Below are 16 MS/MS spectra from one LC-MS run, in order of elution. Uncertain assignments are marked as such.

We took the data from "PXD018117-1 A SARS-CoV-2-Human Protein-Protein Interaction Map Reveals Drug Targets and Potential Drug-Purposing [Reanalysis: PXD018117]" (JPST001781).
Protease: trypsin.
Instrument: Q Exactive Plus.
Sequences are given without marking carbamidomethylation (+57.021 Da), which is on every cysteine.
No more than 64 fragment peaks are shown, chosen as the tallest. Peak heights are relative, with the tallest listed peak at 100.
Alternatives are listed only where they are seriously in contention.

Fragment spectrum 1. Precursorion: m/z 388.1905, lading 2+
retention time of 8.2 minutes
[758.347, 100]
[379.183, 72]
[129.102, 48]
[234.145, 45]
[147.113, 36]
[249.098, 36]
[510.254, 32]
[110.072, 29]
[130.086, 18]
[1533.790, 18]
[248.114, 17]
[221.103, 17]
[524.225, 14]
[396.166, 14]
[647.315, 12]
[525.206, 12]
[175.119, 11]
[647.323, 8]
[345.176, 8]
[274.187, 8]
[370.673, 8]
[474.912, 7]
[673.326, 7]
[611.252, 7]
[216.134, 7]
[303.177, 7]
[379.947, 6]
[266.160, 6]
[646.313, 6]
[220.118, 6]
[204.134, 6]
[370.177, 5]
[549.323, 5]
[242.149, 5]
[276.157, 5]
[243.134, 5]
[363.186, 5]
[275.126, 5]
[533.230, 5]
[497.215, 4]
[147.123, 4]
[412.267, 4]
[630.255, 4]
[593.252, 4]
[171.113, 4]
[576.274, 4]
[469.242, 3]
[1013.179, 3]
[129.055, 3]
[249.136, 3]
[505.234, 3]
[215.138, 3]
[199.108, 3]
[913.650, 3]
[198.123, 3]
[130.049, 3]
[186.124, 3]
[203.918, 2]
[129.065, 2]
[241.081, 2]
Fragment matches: nothing assigned
Hits: unknown

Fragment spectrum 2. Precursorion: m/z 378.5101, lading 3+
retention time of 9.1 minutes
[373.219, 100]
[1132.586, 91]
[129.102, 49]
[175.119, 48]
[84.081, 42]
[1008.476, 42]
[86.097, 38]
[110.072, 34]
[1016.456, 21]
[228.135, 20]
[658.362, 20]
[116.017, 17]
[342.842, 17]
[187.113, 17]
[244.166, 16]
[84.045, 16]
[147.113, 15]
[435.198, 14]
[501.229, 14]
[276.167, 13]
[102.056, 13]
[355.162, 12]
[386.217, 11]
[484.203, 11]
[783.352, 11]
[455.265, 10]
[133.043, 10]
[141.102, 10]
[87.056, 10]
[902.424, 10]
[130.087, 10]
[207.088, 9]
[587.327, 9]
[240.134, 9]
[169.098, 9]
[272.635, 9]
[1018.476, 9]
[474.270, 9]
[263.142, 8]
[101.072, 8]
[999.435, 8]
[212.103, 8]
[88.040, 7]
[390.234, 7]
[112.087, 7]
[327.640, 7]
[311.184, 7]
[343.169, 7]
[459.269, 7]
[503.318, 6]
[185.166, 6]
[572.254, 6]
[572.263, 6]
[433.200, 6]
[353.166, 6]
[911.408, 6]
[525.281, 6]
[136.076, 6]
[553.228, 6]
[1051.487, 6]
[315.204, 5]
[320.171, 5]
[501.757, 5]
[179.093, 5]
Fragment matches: nothing assigned
Hits: unidentified

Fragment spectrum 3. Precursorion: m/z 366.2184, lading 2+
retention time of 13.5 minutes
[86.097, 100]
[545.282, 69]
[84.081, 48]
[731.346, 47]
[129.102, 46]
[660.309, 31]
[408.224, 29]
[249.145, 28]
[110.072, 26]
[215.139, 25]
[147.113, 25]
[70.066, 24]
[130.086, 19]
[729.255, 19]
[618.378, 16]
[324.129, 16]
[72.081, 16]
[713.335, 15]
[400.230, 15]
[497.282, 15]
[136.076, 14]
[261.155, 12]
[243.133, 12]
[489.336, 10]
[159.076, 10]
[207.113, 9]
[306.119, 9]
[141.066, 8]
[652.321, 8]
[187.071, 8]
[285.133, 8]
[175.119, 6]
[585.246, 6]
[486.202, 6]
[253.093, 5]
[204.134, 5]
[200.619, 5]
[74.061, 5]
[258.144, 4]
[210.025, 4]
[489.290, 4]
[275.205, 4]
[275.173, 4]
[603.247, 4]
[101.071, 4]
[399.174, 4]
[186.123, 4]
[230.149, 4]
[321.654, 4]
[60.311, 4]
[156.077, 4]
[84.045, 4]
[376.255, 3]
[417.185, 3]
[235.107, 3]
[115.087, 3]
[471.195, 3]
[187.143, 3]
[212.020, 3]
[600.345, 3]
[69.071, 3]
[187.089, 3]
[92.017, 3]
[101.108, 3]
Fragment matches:
y1 +K: 147.113
y2 +G: 204.134
y3 +G: 261.155
y1-H2O: 129.102
y1-NH3: 130.086
y2-H2O: 186.123
a1: 74.061
Imm-K-NH3: 84.081
Imm-K: 101.108
Hits:
* TRRGGGK [long shot]
* TGVVEVK [long shot]

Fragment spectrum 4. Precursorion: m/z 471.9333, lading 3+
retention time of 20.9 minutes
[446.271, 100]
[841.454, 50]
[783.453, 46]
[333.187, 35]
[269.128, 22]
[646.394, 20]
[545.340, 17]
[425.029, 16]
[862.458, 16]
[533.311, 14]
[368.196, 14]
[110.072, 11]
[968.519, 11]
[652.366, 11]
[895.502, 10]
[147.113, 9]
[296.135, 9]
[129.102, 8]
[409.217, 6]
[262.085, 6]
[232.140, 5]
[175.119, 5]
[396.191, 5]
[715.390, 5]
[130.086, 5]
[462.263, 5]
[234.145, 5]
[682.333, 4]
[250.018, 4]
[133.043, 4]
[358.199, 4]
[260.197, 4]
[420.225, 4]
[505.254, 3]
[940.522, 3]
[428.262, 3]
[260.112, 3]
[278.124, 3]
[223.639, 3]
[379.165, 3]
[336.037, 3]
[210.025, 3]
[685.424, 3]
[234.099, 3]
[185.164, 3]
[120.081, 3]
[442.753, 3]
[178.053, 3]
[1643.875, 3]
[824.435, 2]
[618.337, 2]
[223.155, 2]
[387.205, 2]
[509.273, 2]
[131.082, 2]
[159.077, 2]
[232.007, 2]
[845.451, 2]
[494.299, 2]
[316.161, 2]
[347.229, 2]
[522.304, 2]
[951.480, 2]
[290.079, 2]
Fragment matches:
y1 +R: 175.119
y2 +G: 232.140
y4 +TL: 446.271
y4++: 223.639
y5 +V: 545.340
b9: 968.519
y4-H2O: 428.262
a9: 940.522
Hits:
* KPLWDASAVTLGR [long shot]
* KPLWDASAVLTGR [long shot]

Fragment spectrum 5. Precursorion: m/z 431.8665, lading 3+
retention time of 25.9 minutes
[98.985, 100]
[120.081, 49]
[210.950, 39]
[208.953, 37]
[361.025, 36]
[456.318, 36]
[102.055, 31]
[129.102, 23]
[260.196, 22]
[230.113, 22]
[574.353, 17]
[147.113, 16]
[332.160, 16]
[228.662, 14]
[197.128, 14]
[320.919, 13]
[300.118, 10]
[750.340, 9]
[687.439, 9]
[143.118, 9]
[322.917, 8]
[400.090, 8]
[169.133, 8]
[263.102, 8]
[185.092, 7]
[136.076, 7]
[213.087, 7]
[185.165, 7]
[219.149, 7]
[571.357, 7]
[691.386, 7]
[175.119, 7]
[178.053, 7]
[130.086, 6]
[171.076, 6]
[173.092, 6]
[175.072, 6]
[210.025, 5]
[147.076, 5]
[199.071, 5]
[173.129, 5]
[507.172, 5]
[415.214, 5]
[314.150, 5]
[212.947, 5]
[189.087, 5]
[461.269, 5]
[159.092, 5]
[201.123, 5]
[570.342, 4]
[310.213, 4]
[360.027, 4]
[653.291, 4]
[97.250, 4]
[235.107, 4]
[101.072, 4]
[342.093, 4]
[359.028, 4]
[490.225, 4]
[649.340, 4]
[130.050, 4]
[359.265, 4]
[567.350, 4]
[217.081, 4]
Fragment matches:
y1 +K: 147.113
y2 +L: 260.196
y3 +V: 359.265
y4 +P: 456.318
y4++: 228.662
b2 +FD: 263.102
b4 +ED: 507.172
y1-H2O: 129.102
y1-NH3: 130.086
y5-H2O: 567.350
a2: 235.107
int. PVL: 310.213
Imm-E: 102.055
Imm-F: 120.081
Hits:
* FDEDDSEPVLK [near certain]
PTMs: none
Molecular formula: C56H84N12O23
Mass error: +0.3 ppm

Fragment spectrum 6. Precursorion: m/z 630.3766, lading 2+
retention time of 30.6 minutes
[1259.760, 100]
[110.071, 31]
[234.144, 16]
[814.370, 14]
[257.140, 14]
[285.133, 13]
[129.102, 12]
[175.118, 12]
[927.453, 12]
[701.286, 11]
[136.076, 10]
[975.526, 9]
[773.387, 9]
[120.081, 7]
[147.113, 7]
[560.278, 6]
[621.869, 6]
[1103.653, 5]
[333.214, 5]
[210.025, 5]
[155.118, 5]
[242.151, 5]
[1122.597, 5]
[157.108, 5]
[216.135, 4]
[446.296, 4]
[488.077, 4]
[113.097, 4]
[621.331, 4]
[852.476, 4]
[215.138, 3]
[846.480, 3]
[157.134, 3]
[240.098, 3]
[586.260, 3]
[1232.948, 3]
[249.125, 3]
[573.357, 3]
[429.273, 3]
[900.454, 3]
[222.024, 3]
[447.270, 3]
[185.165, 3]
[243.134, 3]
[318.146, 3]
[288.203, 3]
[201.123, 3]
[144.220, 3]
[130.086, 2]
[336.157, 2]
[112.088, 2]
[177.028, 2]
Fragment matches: nothing assigned
Hits: not identified

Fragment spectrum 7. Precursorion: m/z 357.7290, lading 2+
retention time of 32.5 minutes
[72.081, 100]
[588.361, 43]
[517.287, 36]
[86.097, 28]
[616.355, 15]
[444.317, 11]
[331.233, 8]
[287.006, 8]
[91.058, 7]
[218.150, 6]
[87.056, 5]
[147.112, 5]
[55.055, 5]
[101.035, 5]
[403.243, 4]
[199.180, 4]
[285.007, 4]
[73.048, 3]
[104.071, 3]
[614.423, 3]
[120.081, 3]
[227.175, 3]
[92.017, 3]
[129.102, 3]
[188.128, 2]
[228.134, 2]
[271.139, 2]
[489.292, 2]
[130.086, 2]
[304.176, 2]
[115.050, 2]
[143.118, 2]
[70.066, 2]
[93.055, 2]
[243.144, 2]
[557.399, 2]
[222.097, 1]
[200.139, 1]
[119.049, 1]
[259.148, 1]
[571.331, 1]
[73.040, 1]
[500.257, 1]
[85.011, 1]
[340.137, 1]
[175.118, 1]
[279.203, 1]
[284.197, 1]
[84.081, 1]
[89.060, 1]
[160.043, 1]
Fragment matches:
y1 +K: 147.112
y2 +A: 218.150
y3 +L: 331.233
y4 +L: 444.317
b3 +NGV: 271.139
y1-H2O: 129.102
y1-NH3: 130.086
y2-H2O: 200.139
a1: 87.056
a3: 243.144
int. LL-CO: 199.180
int. LL: 227.175
Imm-V: 72.081
Imm-K-NH3: 84.081
Imm-L/I: 86.097
Hits:
* NGVLLAK [long shot]
* NGVLIAK [long shot]

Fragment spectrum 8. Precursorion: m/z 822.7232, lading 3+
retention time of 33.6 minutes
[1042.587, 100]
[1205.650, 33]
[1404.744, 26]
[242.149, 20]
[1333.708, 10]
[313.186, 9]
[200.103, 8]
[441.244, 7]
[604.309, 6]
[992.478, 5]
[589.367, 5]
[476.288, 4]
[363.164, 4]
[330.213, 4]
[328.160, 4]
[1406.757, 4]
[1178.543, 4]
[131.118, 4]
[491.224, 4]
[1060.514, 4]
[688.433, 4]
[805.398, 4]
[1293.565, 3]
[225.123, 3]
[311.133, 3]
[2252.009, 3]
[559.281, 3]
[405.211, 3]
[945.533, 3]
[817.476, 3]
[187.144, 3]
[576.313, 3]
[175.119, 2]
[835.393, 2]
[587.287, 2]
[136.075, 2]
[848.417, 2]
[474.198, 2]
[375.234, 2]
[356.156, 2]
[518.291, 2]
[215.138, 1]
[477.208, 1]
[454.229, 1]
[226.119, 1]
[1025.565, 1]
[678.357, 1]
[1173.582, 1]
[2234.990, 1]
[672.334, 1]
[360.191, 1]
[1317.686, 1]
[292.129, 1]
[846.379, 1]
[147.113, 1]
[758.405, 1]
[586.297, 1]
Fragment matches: nothing assigned
Hits: no confident match

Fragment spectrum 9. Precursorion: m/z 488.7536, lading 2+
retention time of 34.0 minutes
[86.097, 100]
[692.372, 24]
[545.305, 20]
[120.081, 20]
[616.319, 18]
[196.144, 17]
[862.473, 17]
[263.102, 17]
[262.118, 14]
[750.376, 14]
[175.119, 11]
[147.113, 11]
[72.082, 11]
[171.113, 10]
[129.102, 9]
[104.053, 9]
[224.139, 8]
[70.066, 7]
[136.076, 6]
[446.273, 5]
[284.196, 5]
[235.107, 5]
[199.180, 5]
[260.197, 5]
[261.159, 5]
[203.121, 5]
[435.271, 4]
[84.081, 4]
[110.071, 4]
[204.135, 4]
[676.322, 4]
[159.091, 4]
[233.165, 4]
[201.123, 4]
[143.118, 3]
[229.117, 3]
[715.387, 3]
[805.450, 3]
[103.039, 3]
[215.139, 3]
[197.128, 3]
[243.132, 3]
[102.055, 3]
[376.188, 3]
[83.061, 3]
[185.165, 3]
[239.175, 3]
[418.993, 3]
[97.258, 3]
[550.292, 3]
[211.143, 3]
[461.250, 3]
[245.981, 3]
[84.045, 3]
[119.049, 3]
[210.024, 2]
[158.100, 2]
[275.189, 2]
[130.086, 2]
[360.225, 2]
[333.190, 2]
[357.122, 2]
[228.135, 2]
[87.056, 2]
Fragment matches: nothing assigned
Hits: no peptide assigned

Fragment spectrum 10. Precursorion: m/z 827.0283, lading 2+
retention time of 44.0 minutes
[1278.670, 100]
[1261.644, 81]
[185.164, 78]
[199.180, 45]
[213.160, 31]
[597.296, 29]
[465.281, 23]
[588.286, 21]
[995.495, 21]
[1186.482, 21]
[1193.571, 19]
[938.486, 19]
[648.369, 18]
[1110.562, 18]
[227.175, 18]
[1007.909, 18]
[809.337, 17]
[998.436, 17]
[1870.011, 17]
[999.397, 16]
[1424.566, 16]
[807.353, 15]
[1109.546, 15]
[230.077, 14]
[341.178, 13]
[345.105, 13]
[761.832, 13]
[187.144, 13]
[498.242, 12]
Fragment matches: nothing assigned
Hits: none found

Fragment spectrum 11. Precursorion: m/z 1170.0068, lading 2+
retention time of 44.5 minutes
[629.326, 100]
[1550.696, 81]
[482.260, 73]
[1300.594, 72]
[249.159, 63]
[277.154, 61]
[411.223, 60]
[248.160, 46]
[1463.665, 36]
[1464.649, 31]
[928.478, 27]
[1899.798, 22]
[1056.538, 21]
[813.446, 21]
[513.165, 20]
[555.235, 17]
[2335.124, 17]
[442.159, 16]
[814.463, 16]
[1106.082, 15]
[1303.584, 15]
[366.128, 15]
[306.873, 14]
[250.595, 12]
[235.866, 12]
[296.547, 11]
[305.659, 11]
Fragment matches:
y2 +TK: 248.160
y3 +Y: 411.223
y4 +A: 482.260
y5 +F: 629.326
y7 +AL: 813.446
y8 +D: 928.478
y9 +Q: 1056.538
y11 +ED: 1300.594
y12 +Y: 1463.665
y13 +S: 1550.696
y16 +DSM(+15.99): 1899.798
b2 +LY: 277.154
b4 +YD: 555.235
a2: 249.159
int. YDS: 366.128
int. YYD: 442.159
int. YDSM(+15.99): 513.165
Hits:
* LYYDSM(+15.99)SYEDQDALFAYTK [near certain]
PTMs: oxidation on M6
Molecular formula: C106H147N21O37S
Mass error: +0.1 ppm

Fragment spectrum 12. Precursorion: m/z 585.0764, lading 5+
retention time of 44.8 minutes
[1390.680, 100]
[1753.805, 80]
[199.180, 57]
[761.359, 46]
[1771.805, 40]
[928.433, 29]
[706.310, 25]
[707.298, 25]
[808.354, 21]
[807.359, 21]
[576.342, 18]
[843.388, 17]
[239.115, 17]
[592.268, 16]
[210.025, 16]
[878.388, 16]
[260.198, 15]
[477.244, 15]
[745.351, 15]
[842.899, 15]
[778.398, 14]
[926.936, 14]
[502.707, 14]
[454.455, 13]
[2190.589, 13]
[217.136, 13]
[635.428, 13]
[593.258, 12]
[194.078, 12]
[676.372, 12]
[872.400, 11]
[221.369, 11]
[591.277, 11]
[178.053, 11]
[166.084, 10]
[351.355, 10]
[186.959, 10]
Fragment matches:
y4: 477.244
y5 +D: 592.268
y6 +N: 706.310
y7 +T: 807.359
b12: 1390.680
b13++ +M: 761.359
b14++ +Y: 842.899
b15 +S: 1771.805
b15+++: 591.277
b15-H2O: 1753.805
b16-H2O++: 926.936
Hits:
* KLHDELTGHMLDMYSVMLTNDNTSR [very likely]
PTMs: none
Molecular formula: C122H197N35O42S3
Mass error: -2.1 ppm

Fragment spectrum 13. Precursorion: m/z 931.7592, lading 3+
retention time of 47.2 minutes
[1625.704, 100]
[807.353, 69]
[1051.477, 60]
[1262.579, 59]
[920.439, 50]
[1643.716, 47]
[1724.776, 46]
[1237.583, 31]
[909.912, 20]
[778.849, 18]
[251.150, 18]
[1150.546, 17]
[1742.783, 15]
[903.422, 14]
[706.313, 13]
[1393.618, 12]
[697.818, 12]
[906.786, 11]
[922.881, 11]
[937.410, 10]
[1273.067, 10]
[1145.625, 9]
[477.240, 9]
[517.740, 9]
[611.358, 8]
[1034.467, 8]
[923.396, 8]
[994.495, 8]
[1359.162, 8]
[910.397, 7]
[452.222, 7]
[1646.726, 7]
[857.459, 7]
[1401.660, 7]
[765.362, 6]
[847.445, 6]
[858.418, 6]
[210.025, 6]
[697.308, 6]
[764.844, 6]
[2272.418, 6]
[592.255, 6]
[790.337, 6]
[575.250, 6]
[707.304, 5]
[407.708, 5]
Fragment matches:
y4: 477.240
y6 +ND: 706.313
y7 +T: 807.353
y8 +L: 920.439
y9 +M: 1051.477
y10 +V: 1150.546
y11 +S: 1237.583
y14 +DMY: 1646.726
b2 +LH: 251.150
b8: 903.422
b8++: 452.222
b9 +M: 1034.467
b9++: 517.740
b11 +LD: 1262.579
b12 +M: 1393.618
b12++: 697.308
b13++ +Y: 778.849
b14 +S: 1643.716
b15 +V: 1742.783
b16++ +M: 937.410
y5-NH3: 575.250
y7-NH3: 790.337
b14-H2O: 1625.704
b15-H2O: 1724.776
Hits:
* LHDELTGHMLDMYSVMLTNDNTSR [near certain]
PTMs: none
Molecular formula: C116H185N33O41S3
Mass error: -0.4 ppm

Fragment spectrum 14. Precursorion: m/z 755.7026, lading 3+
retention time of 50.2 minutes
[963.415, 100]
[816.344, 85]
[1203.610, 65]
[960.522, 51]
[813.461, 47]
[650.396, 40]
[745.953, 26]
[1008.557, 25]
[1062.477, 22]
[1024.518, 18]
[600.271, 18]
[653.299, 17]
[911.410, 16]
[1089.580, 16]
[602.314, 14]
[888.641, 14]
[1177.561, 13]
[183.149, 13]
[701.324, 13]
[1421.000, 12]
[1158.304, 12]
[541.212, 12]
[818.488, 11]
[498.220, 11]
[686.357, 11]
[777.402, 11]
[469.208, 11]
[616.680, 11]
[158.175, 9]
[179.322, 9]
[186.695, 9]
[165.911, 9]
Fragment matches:
y5: 650.396
y6 +Y: 813.461
y7 +F: 960.522
y8 +E: 1089.580
y9 +N: 1203.610
y9++: 602.314
b5: 600.271
b6 +T: 701.324
b7 +D: 816.344
b8 +F: 963.415
b9 +V: 1062.477
b11++ +NE: 653.299
Hits:
* NRDVDTDFVNEFYAYLRK [near certain]
PTMs: none
Molecular formula: C102H149N27O32
Mass error: -0.1 ppm

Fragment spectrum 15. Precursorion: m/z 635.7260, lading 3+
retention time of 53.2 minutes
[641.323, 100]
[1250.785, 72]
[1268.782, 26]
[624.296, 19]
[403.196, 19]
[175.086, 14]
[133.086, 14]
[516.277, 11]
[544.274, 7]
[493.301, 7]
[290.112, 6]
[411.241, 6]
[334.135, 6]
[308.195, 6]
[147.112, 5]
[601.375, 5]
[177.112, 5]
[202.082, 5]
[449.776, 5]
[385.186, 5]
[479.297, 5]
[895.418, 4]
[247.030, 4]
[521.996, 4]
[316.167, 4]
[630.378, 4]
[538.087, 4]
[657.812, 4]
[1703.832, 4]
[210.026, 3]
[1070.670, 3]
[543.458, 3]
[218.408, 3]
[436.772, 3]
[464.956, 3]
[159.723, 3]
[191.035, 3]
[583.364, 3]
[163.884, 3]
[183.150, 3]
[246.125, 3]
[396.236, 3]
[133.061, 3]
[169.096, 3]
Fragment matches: nothing assigned
Hits: no confident match

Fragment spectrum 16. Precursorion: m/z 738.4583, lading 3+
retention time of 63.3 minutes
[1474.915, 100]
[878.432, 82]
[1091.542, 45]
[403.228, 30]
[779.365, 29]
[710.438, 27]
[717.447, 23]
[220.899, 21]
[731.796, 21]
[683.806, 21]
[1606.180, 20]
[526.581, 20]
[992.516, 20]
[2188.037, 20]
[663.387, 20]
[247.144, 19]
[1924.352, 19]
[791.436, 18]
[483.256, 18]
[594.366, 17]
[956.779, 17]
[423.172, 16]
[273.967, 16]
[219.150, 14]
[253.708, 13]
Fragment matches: nothing assigned
Hits: unassigned